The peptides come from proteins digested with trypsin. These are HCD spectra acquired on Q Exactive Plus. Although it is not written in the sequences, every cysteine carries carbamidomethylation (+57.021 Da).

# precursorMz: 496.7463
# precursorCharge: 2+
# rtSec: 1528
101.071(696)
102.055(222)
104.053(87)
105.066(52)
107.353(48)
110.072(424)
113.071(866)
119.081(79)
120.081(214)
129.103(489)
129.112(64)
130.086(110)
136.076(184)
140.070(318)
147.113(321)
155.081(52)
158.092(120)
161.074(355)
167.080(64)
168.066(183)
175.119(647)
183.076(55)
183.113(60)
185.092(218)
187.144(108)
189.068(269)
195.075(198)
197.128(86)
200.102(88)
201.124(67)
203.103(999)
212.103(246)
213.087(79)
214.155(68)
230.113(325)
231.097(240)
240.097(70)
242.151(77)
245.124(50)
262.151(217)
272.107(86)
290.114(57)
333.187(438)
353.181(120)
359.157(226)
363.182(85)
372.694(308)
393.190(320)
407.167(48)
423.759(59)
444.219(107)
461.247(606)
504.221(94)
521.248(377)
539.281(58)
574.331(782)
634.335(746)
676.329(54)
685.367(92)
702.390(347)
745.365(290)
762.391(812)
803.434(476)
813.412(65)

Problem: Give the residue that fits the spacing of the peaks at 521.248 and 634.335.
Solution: The difference is 113.087, which corresponds to leucine or isoleucine (L/I), residue mass 113.084.

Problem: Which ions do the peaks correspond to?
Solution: 175.119 y1 +R; 262.151 y2 +S; 393.190 y3 +M; 521.248 y4 +Q; 634.335 y5 +L; 762.391 y6 +Q; 231.097 b2 +TE; 359.157 b3 +Q; 158.092 y1-NH3; 245.124 y2-NH3; 504.221 y4-NH3; 745.365 y6-NH3; 372.694 y6-H2O²⁺; 213.087 b2-H2O; 203.103 a2; 101.071 Imm-Q; 102.055 Imm-E; 104.053 Imm-M; 129.112 Imm-R

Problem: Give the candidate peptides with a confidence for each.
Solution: {"TEQLQMSR": "99%"}